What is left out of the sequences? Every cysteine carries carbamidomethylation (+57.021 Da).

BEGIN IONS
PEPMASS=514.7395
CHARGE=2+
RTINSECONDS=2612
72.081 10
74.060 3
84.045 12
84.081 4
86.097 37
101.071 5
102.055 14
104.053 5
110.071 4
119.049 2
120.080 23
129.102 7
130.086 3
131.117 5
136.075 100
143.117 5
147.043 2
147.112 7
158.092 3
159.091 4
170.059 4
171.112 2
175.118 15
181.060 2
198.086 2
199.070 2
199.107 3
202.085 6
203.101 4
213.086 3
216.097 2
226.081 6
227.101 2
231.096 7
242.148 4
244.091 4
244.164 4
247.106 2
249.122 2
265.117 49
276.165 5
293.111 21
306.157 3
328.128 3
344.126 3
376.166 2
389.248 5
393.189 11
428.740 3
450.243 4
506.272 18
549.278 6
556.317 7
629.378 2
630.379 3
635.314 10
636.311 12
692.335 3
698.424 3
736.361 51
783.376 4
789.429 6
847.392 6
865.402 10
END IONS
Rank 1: YETELSMR
Match confidence: confident
Modifications: none
Chemical formula: C43H69N11O16S
Monoisotopic mass: 1027.4644 Da
Precursor error: +0.0 ppm
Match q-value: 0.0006
Organism: Sparus aurata
Neutral mass: 1027.464 Da
Annotation: 74.060 immonium T | 84.045 immonium E-18 | 86.097 immonium L/I | 102.055 immonium E | 104.053 immonium M | 136.075 immonium Y | 158.092 y1-17 | 175.118 y1 | 203.101 ET-28 internal | 213.086 ET-18 internal | 231.096 ET internal | 265.117 a2 | 293.111 b2 | 306.157 y2 | 376.166 y3-17 | 393.189 y3 | 506.272 y4 | 635.314 y5 | 736.361 y6 | 847.392 y7-18 | 865.402 y7

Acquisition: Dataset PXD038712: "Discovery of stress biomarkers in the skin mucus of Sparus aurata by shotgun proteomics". Species of origin: Sparus aurata. Recorded for this sample: material: skin mucus; treatment: hypoxia. Proteolysis was carried out with trypsin. Analysis was carried out on Q Exactive.